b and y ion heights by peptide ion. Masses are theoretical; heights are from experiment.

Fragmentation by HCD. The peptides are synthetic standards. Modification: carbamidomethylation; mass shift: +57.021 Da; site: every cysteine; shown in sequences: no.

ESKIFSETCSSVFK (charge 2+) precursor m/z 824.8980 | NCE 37
147.113 51 y1
217.082 24 b2
294.181 100 y2
345.177 25 b3
393.250 27 y3
458.261 79 b4
480.282 27 y4
567.314 32 y5
605.329 9 b5
727.344 26 y6
821.404 6 b7
828.392 37 y7
957.435 19 y8
1044.467 68 y9
1191.535 75 y10
1304.619 21 y11

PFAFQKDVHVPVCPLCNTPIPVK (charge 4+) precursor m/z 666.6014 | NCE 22
147.113 9 y1
245.128 3 b2
246.181 2 y2
277.189 7 y5^2
316.166 2 b3
327.713 4 y6^2
343.234 56 y3
384.734 1 y7^2
455.915 1 b12^3
456.318 2 y4
463.234 1 b4
464.750 15 y8^2
509.259 55 b13^3
535.775 3 b9^2
541.610 20 b14^3
553.371 45 y5
569.818 23 y10^2
579.304 15 b15^3
585.309 24 b10^2
591.293 2 b5
632.648 8 b16^3
633.835 2 b11^2
649.833 3 y11^2
654.419 12 y6
670.662 6 b17^3
683.369 14 b12^2
704.345 39 b18^3
719.388 3 b6
736.696 4 b19^3
747.894 2 y13^2
763.385 100 b13^2
768.461 39 y7
774.391 4 b20^3
807.092 3 y21^3
834.414 7 b7
868.453 36 b15^2
928.492 52 y8
948.468 7 b16^2
1005.490 5 b17^2
1041.576 2 y9
1056.014 8 b18^2
1138.629 5 y10
1169.610 4 b10

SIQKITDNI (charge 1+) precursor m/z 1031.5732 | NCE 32
201.123 27 b2
329.182 66 b3
457.277 27 b4
462.219 3 y4
570.361 100 b5
671.409 22 b6
703.398 26 y6
786.436 26 b7
831.457 10 y7
900.479 11 b8

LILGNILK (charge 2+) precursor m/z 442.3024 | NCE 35
147.113 9 y1
227.175 25 b2
244.166 2 y4^2
260.197 17 y2
329.218 1 y6^2
373.281 3 y3
385.760 1 y7^2
487.324 4 y4
511.324 9 b5
544.345 26 y5
657.429 100 y6
770.513 13 y7

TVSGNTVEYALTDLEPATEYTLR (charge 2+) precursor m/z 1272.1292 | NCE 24
175.119 6 y1
201.123 1 b2
288.203 3 y2
389.251 7 y3
459.220 2 b5
552.314 8 y4
560.267 4 b6
659.336 6 b7
681.357 6 y5
782.404 5 y6
788.378 7 b8
853.441 2 y7
950.494 100 y8
1022.479 9 b10
1079.537 28 y9
1128.555 1 y20^2
1135.563 7 b11
1172.071 2 y21^2
1192.621 15 y10
1236.611 4 b12
1307.648 24 y11
1351.638 6 b13
1408.695 37 y12
1464.722 5 b14
1521.780 25 y13
1592.817 20 y14
1690.817 1 b16
1755.880 13 y15
1884.923 12 y16
1983.991 4 y17

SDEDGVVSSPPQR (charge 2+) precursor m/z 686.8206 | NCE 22
175.119 4 y1
203.066 6 b2
332.109 8 b3
400.230 6 y3
447.136 13 b4
497.283 59 y4
504.157 9 b5
584.315 30 y5
585.791 2 y11^2
603.226 49 b6
671.347 85 y6
702.294 25 b7
770.416 100 y7
789.326 8 b8
869.484 7 y8
876.358 11 b9
926.505 11 y9
1041.532 6 y10

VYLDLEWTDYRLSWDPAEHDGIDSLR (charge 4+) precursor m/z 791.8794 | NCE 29
175.119 17 y1
263.139 37 b2
288.203 3 y2
375.235 12 y3
456.730 17 y8^2
490.262 3 y4
491.250 9 b4
521.252 10 y9^2
605.297 100 y11^2
660.367 20 y6
677.329 12 y17^3
775.394 21 y7
811.380 17 y20^3
854.395 8 y21^3
854.724 14 b21^3
892.089 10 y22^3
892.419 27 b22^3
912.453 17 y8
919.456 5 b7
930.432 17 y23^3
930.761 30 b23^3
968.126 12 y24^3
1015.490 15 y17^2
1209.586 11 y11
1216.567 9 y20^2
1281.582 8 b21^2

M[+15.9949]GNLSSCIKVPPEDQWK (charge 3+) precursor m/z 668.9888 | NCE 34
147.113 32 y1
205.064 20 b2
319.107 14 b3
401.690 8 y6^2
450.217 28 y7^2
461.251 6 y3
576.278 11 y4
705.320 4 y5
787.388 8 y13^2
802.373 27 y6
899.426 100 y7
998.494 16 y8
1126.589 6 y9

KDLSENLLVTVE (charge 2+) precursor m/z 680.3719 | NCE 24
148.060 48 y1
244.129 1 b2
247.129 96 y2
348.177 80 y3
357.213 4 b3
400.711 7 b7^2
444.245 3 b4
447.245 23 y4
457.253 30 b8^2
506.787 31 b9^2
557.311 69 b10^2
560.329 7 y5
573.288 7 b5
606.845 8 b11^2
673.413 1 y6
687.331 4 b6
787.456 1 y7
800.415 28 b7
913.499 48 b8
1012.567 100 b9
1113.615 54 b10
1212.683 10 b11

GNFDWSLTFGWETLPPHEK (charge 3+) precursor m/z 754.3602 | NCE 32
147.113 6 y1
172.072 22 b2
276.155 8 y2
304.164 5 y5^2
319.140 3 b3
413.214 12 y3
434.167 2 b4
510.267 12 y4
607.320 100 y5
670.835 1 y11^2
707.278 1 b6
720.404 7 y6
777.901 1 y13^2
821.452 15 y7
914.457 2 y15^2
950.494 10 y8
1136.573 5 y9
1193.595 13 y10
1340.663 6 y11
1441.711 4 y12
1554.795 1 y13
1641.827 1 y14

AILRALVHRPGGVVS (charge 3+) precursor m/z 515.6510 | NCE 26
106.050 12 y1
185.128 1 b2
205.118 8 y2
263.179 1 b5^2
319.721 1 b6^2
369.255 1 b7^2
404.725 2 y8^2
437.785 1 b8^2
454.259 1 y9^2
515.835 5 b9^2
525.351 1 b5
592.872 1 b11^2
621.383 6 b12^2
624.370 1 y12^2
638.435 2 b6
670.917 100 b13^2
680.912 3 y13^2
720.452 43 b14^2
737.503 2 b7
808.442 1 y8
907.511 1 y9

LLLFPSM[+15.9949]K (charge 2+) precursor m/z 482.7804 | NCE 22
147.113 1 y1
227.175 75 b2
239.620 1 y4^2
294.148 1 y2
313.154 1 y5^2
340.259 24 b3
369.696 10 y6^2
381.180 2 y3
426.238 4 y7^2
478.233 52 y4
487.328 5 b4
584.381 1 b5
625.301 45 y5
738.385 100 y6
818.448 1 b7
851.470 8 y7